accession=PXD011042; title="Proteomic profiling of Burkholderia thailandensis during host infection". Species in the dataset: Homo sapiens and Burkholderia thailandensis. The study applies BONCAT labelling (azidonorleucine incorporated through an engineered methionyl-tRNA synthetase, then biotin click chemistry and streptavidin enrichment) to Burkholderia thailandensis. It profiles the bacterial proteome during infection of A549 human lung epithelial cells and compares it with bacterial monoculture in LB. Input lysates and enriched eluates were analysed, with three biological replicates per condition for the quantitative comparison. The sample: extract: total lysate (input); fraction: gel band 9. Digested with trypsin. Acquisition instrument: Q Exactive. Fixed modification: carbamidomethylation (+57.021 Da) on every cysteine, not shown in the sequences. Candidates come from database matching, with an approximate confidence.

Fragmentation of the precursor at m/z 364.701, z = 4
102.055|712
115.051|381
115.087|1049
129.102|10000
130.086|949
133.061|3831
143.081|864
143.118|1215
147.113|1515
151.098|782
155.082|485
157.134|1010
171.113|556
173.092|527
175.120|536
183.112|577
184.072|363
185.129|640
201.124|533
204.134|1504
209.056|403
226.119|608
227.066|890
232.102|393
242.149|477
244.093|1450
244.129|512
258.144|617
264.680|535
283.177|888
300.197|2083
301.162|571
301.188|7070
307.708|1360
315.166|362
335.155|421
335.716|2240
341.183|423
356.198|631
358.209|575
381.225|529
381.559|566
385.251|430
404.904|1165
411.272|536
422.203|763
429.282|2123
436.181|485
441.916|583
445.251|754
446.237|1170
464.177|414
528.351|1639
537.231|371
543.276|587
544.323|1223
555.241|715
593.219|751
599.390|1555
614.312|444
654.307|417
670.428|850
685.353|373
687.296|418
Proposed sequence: DQADKEVAAVKPGK
Confidence in the match: secure, 99%
Modified residues: none
Calculated monoisotopic mass: 1454.7729 Da
Matched intensity: 59%
Cleavages seen: 10 of 13
Protein: DUF2059 domain-containing protein (C7S16_1635, A0AAW9D581)
Protein positions: 185-198
Residues whose order the peaks leave open: D1-Q2, D4-E6
Peak assignments: 102.055 [Imm-E], 129.102 [y1-H2O+], 130.086 [y1-NH3+], 147.113 [y1+], 151.098 [y3++], 204.134 [y2+], 227.066 [b2-NH3+], 242.149 [int(VAA)], 244.093 [b2+], 264.680 [y5++], 283.177 [y3-H2O+], 300.197 [y6++], 301.188 [y3+], 315.166 [int(ADK)], 335.716 [y7++], 381.225 [y11+++], 381.559 [y11+++ isotope], 385.251 [y8++], 404.904 [y12+++], 411.272 [y4-H2O+], 429.282 [y4+], 528.351 [y5+], 599.390 [y6+], 670.428 [y7+], 687.296 [b6+]